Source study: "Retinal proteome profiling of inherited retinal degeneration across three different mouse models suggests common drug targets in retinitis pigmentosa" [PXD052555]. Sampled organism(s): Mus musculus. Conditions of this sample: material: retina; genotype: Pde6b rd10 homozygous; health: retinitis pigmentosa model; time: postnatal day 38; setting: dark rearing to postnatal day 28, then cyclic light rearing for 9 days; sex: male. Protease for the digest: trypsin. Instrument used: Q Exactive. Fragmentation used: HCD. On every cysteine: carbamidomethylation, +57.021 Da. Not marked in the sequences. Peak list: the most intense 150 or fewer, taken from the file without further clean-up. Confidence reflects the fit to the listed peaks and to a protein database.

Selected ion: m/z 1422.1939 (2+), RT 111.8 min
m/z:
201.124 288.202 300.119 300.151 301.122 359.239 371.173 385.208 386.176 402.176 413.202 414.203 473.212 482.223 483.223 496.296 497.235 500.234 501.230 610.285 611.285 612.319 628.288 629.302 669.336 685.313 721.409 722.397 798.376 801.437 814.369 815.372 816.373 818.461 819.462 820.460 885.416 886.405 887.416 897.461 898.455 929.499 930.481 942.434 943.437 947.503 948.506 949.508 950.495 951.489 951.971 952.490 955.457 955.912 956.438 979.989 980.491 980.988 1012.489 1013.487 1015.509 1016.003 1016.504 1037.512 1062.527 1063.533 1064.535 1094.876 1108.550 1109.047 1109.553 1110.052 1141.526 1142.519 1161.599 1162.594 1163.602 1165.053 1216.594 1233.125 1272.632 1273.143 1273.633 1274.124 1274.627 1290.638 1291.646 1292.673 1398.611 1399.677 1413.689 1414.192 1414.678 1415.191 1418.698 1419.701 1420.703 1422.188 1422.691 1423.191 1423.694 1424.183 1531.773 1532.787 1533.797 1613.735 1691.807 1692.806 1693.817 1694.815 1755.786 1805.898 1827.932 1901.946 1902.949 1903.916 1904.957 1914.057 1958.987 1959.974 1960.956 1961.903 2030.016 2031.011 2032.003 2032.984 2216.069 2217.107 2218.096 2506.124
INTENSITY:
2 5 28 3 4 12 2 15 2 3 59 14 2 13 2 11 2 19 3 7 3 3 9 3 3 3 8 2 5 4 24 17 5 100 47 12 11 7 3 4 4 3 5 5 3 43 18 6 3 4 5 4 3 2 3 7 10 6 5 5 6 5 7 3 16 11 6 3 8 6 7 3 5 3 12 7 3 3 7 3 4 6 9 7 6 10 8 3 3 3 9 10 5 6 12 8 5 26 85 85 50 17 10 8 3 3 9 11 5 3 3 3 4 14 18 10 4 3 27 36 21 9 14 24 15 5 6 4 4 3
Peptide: (ac)-AADISQWAGPLCLQEVDEPPQHALR
Estimated probability: 0.99
Modifications: acetylation on the N-terminus | Chemical formula: C124H191N35O40S | Monoisotopic mass: 2842.3708 Da | Explained intensity: 83% | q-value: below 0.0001
Labelled peaks:
internal IS: 201.124
y2: 288.202
b3: 300.119
b3 isotope: 301.122
y3: 359.239
internal PLC: 371.173
a4: 385.208
internal SQW: 402.176
b4: 413.202
b4 isotope: 414.203
internal SQWA: 473.212
b5-18: 482.223
b5-18 isotope: 483.223
y4: 496.296
b5: 500.234
b6-18: 610.285
b6-18 isotope: 611.285
internal PLCLQ: 612.319
b6: 628.288
y6: 721.409
y7-17: 801.437
b7: 814.369
b7 isotope: 815.372
b7 2nd isotope: 816.373
y7: 818.461
y7 isotope: 819.462
y7 2nd isotope: 820.460
b8: 885.416
y8-18: 929.499
y8-17: 930.481
b9: 942.434
b9 isotope: 943.437
y8: 947.503
y8 isotope: 948.506
y8 2nd isotope: 949.508
y16^2: 951.489
y17^2: 979.989
y17^2 isotope: 980.491
y17^2 2nd isotope: 980.988
y18^2: 1015.509
y18^2 isotope: 1016.003
y18^2 2nd isotope: 1016.504
y9: 1062.527
y9 isotope: 1063.533
y9 2nd isotope: 1064.535
y19^2: 1108.550
y19^2 isotope: 1109.047
y19^2 2nd isotope: 1109.553
y19^2 3rd isotope: 1110.052
y10: 1161.599
y10 isotope: 1162.594
y10 2nd isotope: 1163.602
y22^2: 1272.632
y22^2 isotope: 1273.143
y11: 1290.638
y11 isotope: 1291.646
p-17^2: 1413.689
p-17^2 isotope: 1414.192
y12: 1418.698
y12 isotope: 1419.701
y12 2nd isotope: 1420.703
p^2: 1422.188
p^2 isotope: 1422.691
p^2 2nd isotope: 1423.191
p^2 3rd isotope: 1423.694
y13: 1531.773
y13 isotope: 1532.787
y13 2nd isotope: 1533.797
y14: 1691.807
y14 isotope: 1692.806
y14 2nd isotope: 1693.817
y14 3rd isotope: 1694.815
y16: 1901.946
y16 isotope: 1902.949
y17: 1958.987
y17 isotope: 1959.974
y18: 2030.016
y18 isotope: 2031.011
y18 2nd isotope: 2032.003
y19: 2216.069